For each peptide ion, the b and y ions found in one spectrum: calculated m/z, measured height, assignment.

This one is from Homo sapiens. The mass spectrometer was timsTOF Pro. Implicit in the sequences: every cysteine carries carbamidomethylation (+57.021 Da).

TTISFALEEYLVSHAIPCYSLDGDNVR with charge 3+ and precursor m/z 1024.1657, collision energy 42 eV
mz = 316.187 | relInt = 198 | assignment = b3+,
mz = 388.230 | relInt = 190 | assignment = y3+,
mz = 403.219 | relInt = 300 | assignment = b4+,
mz = 550.287 | relInt = 424 | assignment = b5+,
mz = 560.279 | relInt = 738 | assignment = y5+,
mz = 621.324 | relInt = 421 | assignment = b6+,
mz = 648.288 | relInt = 1000 | assignment = y11++,
mz = 675.306 | relInt = 167 | assignment = y6+,
mz = 704.830 | relInt = 331 | assignment = y12++,
mz = 734.408 | relInt = 176 | assignment = b7+,
mz = 788.390 | relInt = 150 | assignment = y7+,
mz = 796.404 | relInt = 274 | assignment = b14++,
mz = 808.878 | relInt = 133 | assignment = y14++,
mz = 831.922 | relInt = 298 | assignment = b15++,
mz = 852.394 | relInt = 336 | assignment = y15++,
mz = 863.451 | relInt = 324 | assignment = b8+,
mz = 875.422 | relInt = 252 | assignment = y8+,
mz = 888.464 | relInt = 181 | assignment = b16++,
mz = 901.928 | relInt = 202 | assignment = y16++,
mz = 936.991 | relInt = 198 | assignment = b17++,
mz = 958.470 | relInt = 467 | assignment = y17++,
mz = 992.494 | relInt = 260 | assignment = b9+,
mz = 1038.485 | relInt = 209 | assignment = y9+,
mz = 1040.002 | relInt = 317 | assignment = y18++,
mz = 1104.523 | relInt = 212 | assignment = y19++,
mz = 1142.054 | relInt = 252 | assignment = b20++,
mz = 1155.557 | relInt = 112 | assignment = b10+,
mz = 1169.044 | relInt = 255 | assignment = y20++,
mz = 1198.516 | relInt = 138 | assignment = y10+,
mz = 1225.586 | relInt = 269 | assignment = y21++,
mz = 1261.105 | relInt = 319 | assignment = y22++,
mz = 1268.641 | relInt = 52 | assignment = b11+,
mz = 1295.568 | relInt = 526 | assignment = y11+,
mz = 1334.639 | relInt = 188 | assignment = y23++,
mz = 1378.155 | relInt = 209 | assignment = y24++,
mz = 1408.653 | relInt = 93 | assignment = y12+,
mz = 1434.697 | relInt = 136 | assignment = y25++,
mz = 1479.690 | relInt = 114 | assignment = y13+

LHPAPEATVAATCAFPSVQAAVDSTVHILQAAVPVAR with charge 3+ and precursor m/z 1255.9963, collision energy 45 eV
mz = 419.240 | relInt = 441 | assignment = b4+,
mz = 442.277 | relInt = 905 | assignment = y4+,
mz = 683.420 | relInt = 457 | assignment = y7+,
mz = 731.430 | relInt = 1000 | assignment = y14++,
mz = 1037.647 | relInt = 638 | assignment = y10+,
mz = 1174.705 | relInt = 205 | assignment = y11+

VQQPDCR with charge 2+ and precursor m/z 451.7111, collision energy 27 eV
mz = 228.134 | relInt = 463 | assignment = b2+,
mz = 335.150 | relInt = 683 | assignment = y2+,
mz = 450.177 | relInt = 590 | assignment = y3+,
mz = 547.229 | relInt = 897 | assignment = y4+,
mz = 568.273 | relInt = 1000 | assignment = b5+,
mz = 675.288 | relInt = 380 | assignment = y5+,
mz = 803.346 | relInt = 93 | assignment = y6+

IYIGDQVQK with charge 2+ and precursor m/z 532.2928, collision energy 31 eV
mz = 374.240 | relInt = 434 | assignment = y3+,
mz = 502.298 | relInt = 350 | assignment = y4+,
mz = 617.325 | relInt = 453 | assignment = y5+,
mz = 674.347 | relInt = 1000 | assignment = y6+,
mz = 690.346 | relInt = 379 | assignment = b6+,
mz = 787.431 | relInt = 744 | assignment = y7+,
mz = 950.494 | relInt = 241 | assignment = y8+

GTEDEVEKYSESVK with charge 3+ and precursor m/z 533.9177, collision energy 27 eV
mz = 485.248 | relInt = 648 | assignment = y8++,
mz = 534.782 | relInt = 535 | assignment = y9++,
mz = 549.288 | relInt = 635 | assignment = y5+,
mz = 634.270 | relInt = 503 | assignment = b11++,
mz = 656.817 | relInt = 1000 | assignment = y11++,
mz = 712.351 | relInt = 509 | assignment = y6+,
mz = 721.338 | relInt = 824 | assignment = y12++,
mz = 840.446 | relInt = 478 | assignment = y7+,
mz = 969.489 | relInt = 251 | assignment = y8+

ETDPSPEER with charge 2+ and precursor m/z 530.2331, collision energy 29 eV
mz = 433.204 | relInt = 544 | assignment = y3+,
mz = 530.257 | relInt = 1000 | assignment = y4+,
mz = 617.289 | relInt = 588 | assignment = y5+,
mz = 627.262 | relInt = 438 | assignment = b6+,
mz = 714.342 | relInt = 658 | assignment = y6+,
mz = 829.369 | relInt = 553 | assignment = y7+,
mz = 930.416 | relInt = 623 | assignment = y8+

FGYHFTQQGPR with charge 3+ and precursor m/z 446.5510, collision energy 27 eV
mz = 229.130 | relInt = 534 | assignment = y4++,
mz = 272.172 | relInt = 677 | assignment = y2+,
mz = 329.193 | relInt = 1000 | assignment = y3+,
mz = 457.252 | relInt = 346 | assignment = y4+,
mz = 585.310 | relInt = 195 | assignment = y5+,
mz = 686.358 | relInt = 579 | assignment = y6+,
mz = 833.426 | relInt = 414 | assignment = y7+

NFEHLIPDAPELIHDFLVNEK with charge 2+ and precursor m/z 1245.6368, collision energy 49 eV
mz = 641.304 | relInt = 778 | assignment = b5+,
mz = 754.388 | relInt = 741 | assignment = b6+,
mz = 966.468 | relInt = 1000 | assignment = b8+,
mz = 1001.505 | relInt = 722 | assignment = y8+,
mz = 1263.600 | relInt = 491 | assignment = b11+,
mz = 1376.684 | relInt = 194 | assignment = b12+,
mz = 1639.833 | relInt = 398 | assignment = y14+

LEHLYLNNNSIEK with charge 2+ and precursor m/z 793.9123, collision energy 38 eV
mz = 380.193 | relInt = 624 | assignment = b3+,
mz = 476.271 | relInt = 520 | assignment = y4+,
mz = 493.277 | relInt = 422 | assignment = b4+,
mz = 590.314 | relInt = 526 | assignment = y5+,
mz = 656.340 | relInt = 643 | assignment = b5+,
mz = 704.357 | relInt = 474 | assignment = y6+,
mz = 769.424 | relInt = 65 | assignment = b6+,
mz = 818.400 | relInt = 1000 | assignment = y7+,
mz = 883.467 | relInt = 805 | assignment = b7+,
mz = 931.484 | relInt = 545 | assignment = y8+,
mz = 997.510 | relInt = 480 | assignment = b8+,
mz = 1094.548 | relInt = 753 | assignment = y9+,
mz = 1111.553 | relInt = 370 | assignment = b9+,
mz = 1207.632 | relInt = 312 | assignment = y10+

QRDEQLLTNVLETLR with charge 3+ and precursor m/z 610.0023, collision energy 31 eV
mz = 389.251 | relInt = 344 | assignment = y3+,
mz = 492.759 | relInt = 591 | assignment = b8++,
mz = 518.293 | relInt = 552 | assignment = y4+,
mz = 529.237 | relInt = 844 | assignment = b4+,
mz = 631.377 | relInt = 1000 | assignment = y5+,
mz = 657.295 | relInt = 428 | assignment = b5+,
mz = 730.446 | relInt = 682 | assignment = y6+,
mz = 770.379 | relInt = 1000 | assignment = b6+,
mz = 844.489 | relInt = 578 | assignment = y7+,
mz = 883.463 | relInt = 214 | assignment = b7+,
mz = 945.536 | relInt = 559 | assignment = y8+,
mz = 1058.620 | relInt = 325 | assignment = y9+,
mz = 1098.554 | relInt = 403 | assignment = b9+

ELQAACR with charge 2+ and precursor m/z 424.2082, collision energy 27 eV
mz = 335.150 | relInt = 317 | assignment = y2+,
mz = 406.187 | relInt = 336 | assignment = y3+,
mz = 477.224 | relInt = 935 | assignment = y4+,
mz = 605.282 | relInt = 1000 | assignment = y5+,
mz = 718.366 | relInt = 367 | assignment = y6+

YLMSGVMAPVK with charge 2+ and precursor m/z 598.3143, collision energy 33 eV
mz = 277.155 | relInt = 814 | assignment = b2+,
mz = 343.234 | relInt = 80 | assignment = y3+,
mz = 414.271 | relInt = 389 | assignment = y4+,
mz = 495.227 | relInt = 779 | assignment = b4+,
mz = 545.312 | relInt = 1000 | assignment = y5+,
mz = 651.317 | relInt = 389 | assignment = b6+,
mz = 701.401 | relInt = 788 | assignment = y7+,
mz = 788.433 | relInt = 513 | assignment = y8+,
mz = 919.474 | relInt = 796 | assignment = y9+,
mz = 1032.558 | relInt = 717 | assignment = y10+

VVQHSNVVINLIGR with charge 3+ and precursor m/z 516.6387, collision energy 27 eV
mz = 333.172 | relInt = 743 | assignment = b6++,
mz = 345.224 | relInt = 687 | assignment = y3+,
mz = 458.309 | relInt = 676 | assignment = y4+,
mz = 572.352 | relInt = 805 | assignment = y5+,
mz = 602.346 | relInt = 564 | assignment = b11++,
mz = 611.357 | relInt = 709 | assignment = y11++,
mz = 665.337 | relInt = 341 | assignment = b6+,
mz = 685.436 | relInt = 452 | assignment = y6+,
mz = 764.405 | relInt = 1000 | assignment = b7+,
mz = 784.504 | relInt = 542 | assignment = y7+,
mz = 863.473 | relInt = 402 | assignment = b8+,
mz = 976.557 | relInt = 296 | assignment = b9+,
mz = 1084.647 | relInt = 352 | assignment = y10+,
mz = 1090.600 | relInt = 458 | assignment = b10+

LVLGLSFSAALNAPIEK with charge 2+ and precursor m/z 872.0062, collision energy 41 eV
mz = 383.265 | relInt = 1000 | assignment = b4+,
mz = 486.292 | relInt = 696 | assignment = y4+,
mz = 496.349 | relInt = 645 | assignment = b5+,
mz = 557.329 | relInt = 674 | assignment = y5+,
mz = 583.381 | relInt = 407 | assignment = b6+,
mz = 671.372 | relInt = 808 | assignment = y6+,
mz = 730.450 | relInt = 267 | assignment = b7+,
mz = 784.456 | relInt = 311 | assignment = y7+,
mz = 855.493 | relInt = 645 | assignment = y8+,
mz = 926.531 | relInt = 348 | assignment = y9+,
mz = 1013.563 | relInt = 615 | assignment = y10+,
mz = 1160.631 | relInt = 333 | assignment = y11+,
mz = 1247.663 | relInt = 489 | assignment = y12+,
mz = 1354.773 | relInt = 170 | assignment = b14+